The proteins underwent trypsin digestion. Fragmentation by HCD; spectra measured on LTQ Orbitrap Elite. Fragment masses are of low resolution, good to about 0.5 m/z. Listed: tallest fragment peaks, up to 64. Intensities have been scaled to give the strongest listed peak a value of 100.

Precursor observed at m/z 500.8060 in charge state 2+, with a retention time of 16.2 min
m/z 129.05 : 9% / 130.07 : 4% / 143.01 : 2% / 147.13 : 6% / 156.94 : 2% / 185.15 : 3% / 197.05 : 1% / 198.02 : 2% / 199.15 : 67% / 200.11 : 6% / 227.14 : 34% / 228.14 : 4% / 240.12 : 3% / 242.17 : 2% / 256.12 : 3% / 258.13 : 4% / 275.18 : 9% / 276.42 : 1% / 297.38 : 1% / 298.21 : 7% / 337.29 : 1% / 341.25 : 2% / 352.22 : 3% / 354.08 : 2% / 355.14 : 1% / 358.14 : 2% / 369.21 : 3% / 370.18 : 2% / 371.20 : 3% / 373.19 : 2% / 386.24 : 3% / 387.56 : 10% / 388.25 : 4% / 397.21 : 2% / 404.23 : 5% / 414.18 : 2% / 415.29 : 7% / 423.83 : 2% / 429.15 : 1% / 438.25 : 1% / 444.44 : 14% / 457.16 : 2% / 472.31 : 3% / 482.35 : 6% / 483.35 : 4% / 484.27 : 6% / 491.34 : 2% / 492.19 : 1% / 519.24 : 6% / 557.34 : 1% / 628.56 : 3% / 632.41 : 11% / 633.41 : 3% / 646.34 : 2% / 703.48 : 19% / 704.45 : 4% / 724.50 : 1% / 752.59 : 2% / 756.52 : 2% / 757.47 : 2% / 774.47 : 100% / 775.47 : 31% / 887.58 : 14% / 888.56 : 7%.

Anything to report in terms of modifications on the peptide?
No modifications to list.

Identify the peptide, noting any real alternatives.
LLAALDEKK
Est. probability: 99%

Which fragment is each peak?
129.05 -> y1-H2O, 147.13 -> y1, 199.15 -> a2, 227.14 -> b2, 258.13 -> y2-NH3, 275.18 -> y2, 298.21 -> b3, 341.25 -> a4, 369.21 -> b4, 386.24 -> y3-H2O, 387.56 -> y7^2+, 404.23 -> y3, 444.44 -> y8^2+, 482.35 -> b5, 519.24 -> y4, 632.41 -> y5, 633.41 -> y5 13C, 703.48 -> y6, 704.45 -> y6 13C, 756.52 -> y7-H2O, 774.47 -> y7, 775.47 -> y7 13C, 887.58 -> y8, 888.56 -> y8 13C